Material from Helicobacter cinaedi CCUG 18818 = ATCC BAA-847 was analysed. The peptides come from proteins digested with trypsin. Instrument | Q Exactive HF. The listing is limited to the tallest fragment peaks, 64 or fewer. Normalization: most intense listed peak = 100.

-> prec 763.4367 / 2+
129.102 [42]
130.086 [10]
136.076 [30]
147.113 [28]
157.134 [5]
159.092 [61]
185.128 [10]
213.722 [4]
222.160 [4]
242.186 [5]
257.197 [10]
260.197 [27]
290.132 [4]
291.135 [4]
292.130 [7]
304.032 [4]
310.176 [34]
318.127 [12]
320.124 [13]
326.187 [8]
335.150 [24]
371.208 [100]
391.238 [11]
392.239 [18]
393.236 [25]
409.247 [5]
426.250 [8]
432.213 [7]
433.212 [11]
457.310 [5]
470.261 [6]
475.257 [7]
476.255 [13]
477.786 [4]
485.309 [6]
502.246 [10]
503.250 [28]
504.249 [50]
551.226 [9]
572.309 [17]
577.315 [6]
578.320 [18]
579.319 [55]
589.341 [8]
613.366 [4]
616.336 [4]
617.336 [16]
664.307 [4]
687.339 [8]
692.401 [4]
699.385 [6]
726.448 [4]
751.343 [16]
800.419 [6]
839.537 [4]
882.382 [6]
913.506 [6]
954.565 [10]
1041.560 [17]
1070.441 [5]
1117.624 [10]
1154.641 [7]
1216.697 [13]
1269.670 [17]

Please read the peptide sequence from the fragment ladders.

The precursor, m/z 763.4367 with charge state 2+, has neutral mass 1524.859 Da.

Take water plus a proton (19.018) as the start and read the y series from the C-terminus:
y1 147.113: +128.095 = K
y2 310.176: +163.063 = Y
y3 409.247: +99.071 = V
y4 572.309: +163.062 = Y
y5 687.339: +115.030 = D
y6 800.419: +113.080 = L/I
y7 913.506: +113.087 = L/I
y? 1041.560: +128.054 = a gap that may be Q, or A + G (this step gives no order)
y? 1154.641: +113.081 = L/I
y? 1269.670: +115.029 = D
Intact peptide (MH+) less the final y ion: 256.20 = perhaps K + K

b ladder, read from the N-terminal end, beginning with a proton (1.007):
b2 257.197: +256.190 = perhaps K + K
b4 485.309: +228.112 = a gap that may be D + L/I, or E + V, or M + P (this step gives no order)
b? 613.366: +128.057 = a gap that may be Q, or A + G (this step gives no order)
b? 726.448: +113.082 = L/I
b? 839.537: +113.089 = L/I
b? 954.565: +115.028 = D
b? 1117.624: +163.059 = Y
b? 1216.697: +99.073 = V
Beyond the last b ion, up to the whole peptide (MH+, less water): 291.16 = a gap that may be K + Y (this step gives no order)

These singly charged ions give only part of the sequence: [256.190]DL[128.057]LLDYVYK. I and L are not distinguished.

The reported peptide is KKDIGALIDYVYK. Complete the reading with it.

KK weighs 256.190, for the gap of 256.190.
GA weighs 128.059, for the gap of 128.057.
Total: 1524.855 Da calculated, 1524.859 Da from the precursor.

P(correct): 99%
Interpreted peaks:
147.113	y(1)
310.176	y(2)
409.247	y(3)
572.309	y(4)
687.339	y(5)
800.419	y(6)
913.506	y(7)
1041.560	y(9)
1154.641	y(10)
1269.670	y(11)
699.385	y(12)^2
257.197	b(2)
485.309	b(4)
613.366	b(6)
726.448	b(7)
839.537	b(8)
954.565	b(9)
477.786	b(9)^2
1117.624	b(10)
1216.697	b(11)
129.102	y(1)-H2O
130.086	y(1)-NH3
457.310	a(4)
136.076	immonium Y